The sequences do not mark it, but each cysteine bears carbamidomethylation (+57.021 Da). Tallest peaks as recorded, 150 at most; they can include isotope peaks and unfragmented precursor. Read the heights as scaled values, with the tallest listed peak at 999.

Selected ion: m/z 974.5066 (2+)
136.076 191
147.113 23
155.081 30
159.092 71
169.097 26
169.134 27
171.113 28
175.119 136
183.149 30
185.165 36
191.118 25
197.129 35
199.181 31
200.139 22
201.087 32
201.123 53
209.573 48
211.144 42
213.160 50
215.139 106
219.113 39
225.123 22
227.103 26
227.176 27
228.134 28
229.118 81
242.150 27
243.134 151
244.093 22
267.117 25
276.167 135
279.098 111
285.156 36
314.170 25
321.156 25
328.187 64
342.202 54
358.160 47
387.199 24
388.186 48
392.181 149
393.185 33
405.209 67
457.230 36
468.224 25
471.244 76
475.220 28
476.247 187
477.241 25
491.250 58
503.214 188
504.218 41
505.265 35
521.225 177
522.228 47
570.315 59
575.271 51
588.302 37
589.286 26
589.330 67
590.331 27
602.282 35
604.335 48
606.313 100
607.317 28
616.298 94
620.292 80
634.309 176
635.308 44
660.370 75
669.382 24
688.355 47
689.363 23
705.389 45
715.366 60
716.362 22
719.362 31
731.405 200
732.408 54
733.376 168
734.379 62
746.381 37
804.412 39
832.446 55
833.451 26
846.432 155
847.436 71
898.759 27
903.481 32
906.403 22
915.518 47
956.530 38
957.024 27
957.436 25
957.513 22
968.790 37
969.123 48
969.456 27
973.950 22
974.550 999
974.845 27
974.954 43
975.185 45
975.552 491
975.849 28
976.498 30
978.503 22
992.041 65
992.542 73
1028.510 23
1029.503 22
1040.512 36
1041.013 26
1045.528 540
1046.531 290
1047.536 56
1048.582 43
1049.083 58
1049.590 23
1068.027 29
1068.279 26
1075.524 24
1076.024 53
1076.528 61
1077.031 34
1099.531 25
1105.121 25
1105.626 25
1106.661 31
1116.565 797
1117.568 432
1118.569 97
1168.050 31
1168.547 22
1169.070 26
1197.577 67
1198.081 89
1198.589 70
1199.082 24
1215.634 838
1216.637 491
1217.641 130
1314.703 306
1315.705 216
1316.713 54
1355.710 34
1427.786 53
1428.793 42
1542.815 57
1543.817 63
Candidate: ELYDLVVAAQDAAIAETR
Chance of being right: 0.99
Modified residues: none
Chemical formula: C85H138N22O30
Calculated monoisotopic mass: 1946.9949 Da
Error: +1.9 ppm
Matched intensity: 65%
Cleavages seen: 15 of 17
Source protein: Xaa-Pro aminopeptidase (pepQ, Q0KEB5)
Position in protein: 298-315
Taxon: Cupriavidus necator
Precursor neutral mass: 1946.999 Da
Order taken from the database: E1-L2, A9-Q10
Peak assignments: [(136.076, "imm Y"), (171.113, "internal-VA"), (175.119, "y1"), (185.165, "internal-LV-CO"), (201.087, "internal-AE"), (201.123, "internal-DL-CO"), (213.160, "internal-LV"), (215.139, "a2"), (225.123, "b2-H2O"), (229.118, "internal-DL"), (242.150, "internal-VAA"), (243.134, "b2"), (244.093, "internal-QD"), (276.167, "y2"), (279.098, "internal-YD"), (314.170, "internal-IAE"), (328.187, "internal-DLV"), (387.199, "y3-H2O"), (388.186, "b3-H2O"), (392.181, "internal-LYD"), (393.185, "internal-LYD iso1"), (405.209, "y3"), (476.247, "y4"), (491.250, "internal-YDLV"), (503.214, "b4-H2O"), (504.218, "b4-H2O iso1"), (505.265, "internal-LYDL"), (521.225, "b4"), (522.228, "b4 iso1"), (589.330, "y5"), (590.331, "y5 iso1"), (606.313, "a5"), (607.317, "a5 iso1"), (616.298, "b5-H2O"), (634.309, "b5"), (635.308, "b5 iso1"), (660.370, "y6"), (705.389, "y14-H2O^2"), (715.366, "b6-H2O"), (716.362, "b6-H2O iso1"), (731.405, "y7"), (732.408, "y7 iso1"), (733.376, "b6"), (734.379, "b6 iso1"), (832.446, "b7"), (833.451, "b7 iso1"), (846.432, "y8"), (847.436, "y8 iso1"), (903.481, "b8"), (1028.510, "y10-NH3"), (1045.528, "y10"), (1046.531, "y10 iso1"), (1047.536, "y10 iso2"), (1099.531, "y11-NH3"), (1116.565, "y11"), (1117.568, "y11 iso1"), (1118.569, "y11 iso2"), (1215.634, "y12"), (1216.637, "y12 iso1"), (1217.641, "y12 iso2"), (1314.703, "y13"), (1315.705, "y13 iso1"), (1316.713, "y13 iso2"), (1427.786, "y14"), (1428.793, "y14 iso1"), (1542.815, "y15"), (1543.817, "y15 iso1")]

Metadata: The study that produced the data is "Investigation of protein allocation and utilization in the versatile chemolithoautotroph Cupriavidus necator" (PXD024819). Species sampled: Cupriavidus necator H16. Sample details: strain: H16 (DSM 428); genome: GCA_000009285.2; material: whole cells; setting: chemostat steady state; medium: minimal medium, ammonium limitation (fructose carbon source); dilution rate: 0.20 per hour. Proteolytic enzyme: trypsin. Fragmentation: HCD; instrument: Q Exactive HF.